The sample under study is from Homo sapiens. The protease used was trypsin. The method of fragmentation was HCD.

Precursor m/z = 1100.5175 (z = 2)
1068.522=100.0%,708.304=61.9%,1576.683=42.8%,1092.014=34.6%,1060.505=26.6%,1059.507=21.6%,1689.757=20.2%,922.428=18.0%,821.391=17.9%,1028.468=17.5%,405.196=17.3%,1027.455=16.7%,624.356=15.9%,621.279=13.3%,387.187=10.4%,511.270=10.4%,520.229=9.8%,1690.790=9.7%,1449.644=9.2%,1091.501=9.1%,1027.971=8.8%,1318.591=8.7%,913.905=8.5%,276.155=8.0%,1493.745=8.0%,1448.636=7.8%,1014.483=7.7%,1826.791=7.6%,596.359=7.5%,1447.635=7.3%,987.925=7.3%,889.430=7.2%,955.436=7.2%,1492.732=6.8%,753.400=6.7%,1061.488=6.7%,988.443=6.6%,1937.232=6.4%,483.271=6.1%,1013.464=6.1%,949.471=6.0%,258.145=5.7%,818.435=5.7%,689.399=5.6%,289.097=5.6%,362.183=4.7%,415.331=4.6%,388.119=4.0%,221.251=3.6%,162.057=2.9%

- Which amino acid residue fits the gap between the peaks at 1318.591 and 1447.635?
  Gap of 129.044 observed, consistent with residue mass 129.043 for glutamate (E).

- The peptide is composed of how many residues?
  The peptide has 18 residues.

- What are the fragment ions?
  parent-CH4SO++ 1068.522; y6 708.304; y13 1576.683; parent-NH3++ 1092.014; y9 isotope 1060.505; y9 1059.507; y14 1689.757; y8 922.428; y7 821.391; y3 405.196; b17++ 1027.455; b5 624.356; y5 621.279; y3-H2O 387.187; b4 511.270; y4 520.229; y12 2nd isotope 1449.644; parent-H2O++ 1091.501; y11 1318.591; y15++ 913.905; y2 276.155; b12 isotope 1493.745; y12 isotope 1448.636; y15 1826.791; a5 596.359; y12 1447.635; b15-H2O++ 889.430; b12 1492.732; b6 753.400; a4 483.271; b8 1013.464; y2-H2O 258.145; b7-CH4SO 818.435; b6-CH4SO 689.399

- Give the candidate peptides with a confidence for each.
  1. LLM(ox)HLEEMQHTISTDEEK (prob. 99%)

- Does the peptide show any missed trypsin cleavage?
  No missed cleavages.

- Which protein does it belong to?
  Rho guanine nucleotide exchange factor 1 (ARHGEF1, Q92888), residues 197 to 214.

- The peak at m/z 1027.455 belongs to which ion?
  The signal at m/z 1027.455 is annotated b17++: the first 17 residues (LLMHLEEMQHTISTDEE), charge 2+.

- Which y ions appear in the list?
  y2, y3, y4, y5, y6, y7, y8, y9, y11, y12, y13, y14 and y15.